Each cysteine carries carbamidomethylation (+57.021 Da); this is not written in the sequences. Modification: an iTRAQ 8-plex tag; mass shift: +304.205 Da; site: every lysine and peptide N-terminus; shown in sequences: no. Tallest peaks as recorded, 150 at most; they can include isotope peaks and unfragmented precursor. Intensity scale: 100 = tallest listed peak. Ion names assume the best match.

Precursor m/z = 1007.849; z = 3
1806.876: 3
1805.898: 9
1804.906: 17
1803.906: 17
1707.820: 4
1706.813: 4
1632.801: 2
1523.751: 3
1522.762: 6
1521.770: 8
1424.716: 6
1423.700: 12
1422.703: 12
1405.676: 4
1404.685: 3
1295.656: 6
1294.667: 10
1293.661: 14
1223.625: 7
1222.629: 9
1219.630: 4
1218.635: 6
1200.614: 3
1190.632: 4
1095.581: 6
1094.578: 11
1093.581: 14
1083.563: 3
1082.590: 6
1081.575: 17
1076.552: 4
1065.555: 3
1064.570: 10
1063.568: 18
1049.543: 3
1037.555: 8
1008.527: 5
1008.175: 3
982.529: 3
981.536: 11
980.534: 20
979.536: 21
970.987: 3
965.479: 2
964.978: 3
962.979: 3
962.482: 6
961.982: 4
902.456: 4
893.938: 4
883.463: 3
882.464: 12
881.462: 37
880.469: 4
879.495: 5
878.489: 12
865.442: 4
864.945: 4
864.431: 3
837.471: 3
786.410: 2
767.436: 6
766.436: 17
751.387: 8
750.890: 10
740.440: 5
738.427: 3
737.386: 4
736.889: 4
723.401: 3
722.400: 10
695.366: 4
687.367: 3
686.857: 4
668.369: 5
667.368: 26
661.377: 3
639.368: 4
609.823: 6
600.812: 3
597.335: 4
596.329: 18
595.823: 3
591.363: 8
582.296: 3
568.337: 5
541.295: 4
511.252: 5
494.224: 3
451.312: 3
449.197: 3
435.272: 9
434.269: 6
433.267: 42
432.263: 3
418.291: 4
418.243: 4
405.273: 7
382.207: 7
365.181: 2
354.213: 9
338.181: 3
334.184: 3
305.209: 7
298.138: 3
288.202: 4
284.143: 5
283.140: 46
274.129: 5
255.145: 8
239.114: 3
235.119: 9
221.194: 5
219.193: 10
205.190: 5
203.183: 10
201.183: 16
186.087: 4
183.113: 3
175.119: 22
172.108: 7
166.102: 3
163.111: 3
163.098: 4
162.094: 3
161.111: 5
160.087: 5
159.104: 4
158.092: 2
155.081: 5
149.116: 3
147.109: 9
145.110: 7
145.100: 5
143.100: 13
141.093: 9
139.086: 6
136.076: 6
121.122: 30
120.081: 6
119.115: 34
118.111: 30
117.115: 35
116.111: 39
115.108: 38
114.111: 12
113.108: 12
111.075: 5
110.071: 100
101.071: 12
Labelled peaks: Imm-H = 110.071; int(PGQ) = 283.140; b1 = 433.267; reporter = 116.111; reporter = 115.108; b5 = 881.462; reporter = 117.115; reporter = 119.115; reporter = 118.111; reporter = 121.122; b3 = 667.368; y1 = 175.119; y9 = 979.536; y9 M+1 = 980.534; b2 = 596.329; b7-H2O = 1063.568; y17 M+1 = 1804.906; y17 = 1803.906; b4 = 766.436; b7 = 1081.575; y10 = 1093.581; y12 = 1293.661; Imm-Q = 101.071; b5 M+1 = 882.464; y13 = 1422.703; y8 = 878.489; reporter = 113.108; reporter = 114.111; y13 M+1 = 1423.700; y10 M+1 = 1094.578; y9 M+2 = 981.536; b11^2 = 750.890; y12 M+1 = 1294.667; y6 = 722.400; b7-H2O M+1 = 1064.570; int(HP) = 235.119; y17 M+2 = 1805.898; y3 = 435.272; y11 = 1222.629; y5 = 591.363; b11^2 M+1 = 751.387; y14 = 1521.770; y11 M+1 = 1223.625; int(PGQV) = 382.207; a1 = 405.273; b8 = 1218.635; Imm-Y = 136.076; y14 M+1 = 1522.762; b4 M+1 = 767.436; y10 M+2 = 1095.581; b8^2 = 609.823; b1 M+1 = 434.269; y18-NH3^2 = 962.482; int(PG) = 155.081; a2 = 568.337; y8 M+1 = 879.495; Imm-H M+1 = 111.075; int(PGQ) M+1 = 284.143; int(PGQVE) = 511.252; b3 M+1 = 668.369; b10^2 = 686.857; a3 = 639.368; b13^2 = 864.945; int(GQ) = 186.087; y10-NH3 = 1076.552; y17^2 = 902.456; b8 M+1 = 1219.630; y18-H2O^2 = 961.982; b13^2 M+1 = 865.442; y17-NH3^2 = 893.938; y13-NH3 = 1405.676; b2 M+1 = 597.335; y2 = 288.202; y3-NH3 = 418.243; int(VTH) = 338.181; y6 M+1 = 723.401; b15^2 = 964.978; b8-H2O = 1200.614; b8-H2O^2 = 600.812; y18^2 = 970.987; b5 M+2 = 883.463; y13-H2O = 1404.685; b5-NH3 = 864.431; int(TH) = 239.114; y18-NH3^2 M+1 = 962.979; y1-NH3 = 158.092; b15^2 M+1 = 965.479; y15-NH3 = 1632.801
Candidates: {"QYAVDVTHPGQVEAENTGVMGVFLR": "high, 99%"}
Formula: C126[13C]7H209N36[15N]O41S | Cleavages seen: 20 of 24 | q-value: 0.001 | Protein: Probable phosphoketolase (MAE_34870, B0JMM4) | Location: 392-416 | Taxon: Microcystis aeruginosa | Neutral mass: 3020.525 Da | Residues the ladder does not order: V6-T7, P9-G10, G18-V19, G21-V22

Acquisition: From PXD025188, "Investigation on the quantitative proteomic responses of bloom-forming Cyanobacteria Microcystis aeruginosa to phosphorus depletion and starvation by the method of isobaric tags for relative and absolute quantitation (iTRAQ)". Derived from Microcystis aeruginosa. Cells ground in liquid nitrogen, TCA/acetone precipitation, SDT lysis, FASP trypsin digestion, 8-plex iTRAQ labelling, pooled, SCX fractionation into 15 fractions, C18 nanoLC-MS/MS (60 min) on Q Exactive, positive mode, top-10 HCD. Sample details: strain: FACHB-905; material: cells; medium: BG-11 with varied phosphorus; time: 7 days; mixed conditions: phosphorus 5.4 mg/L (2 replicates), 0.054 mg/L (3 replicates), 0 mg/L (3 replicates); fraction: SCX fraction 7. The digesting enzyme was trypsin. The peptide ions were fragmented by HCD; the mass spectrometer was Q Exactive HF.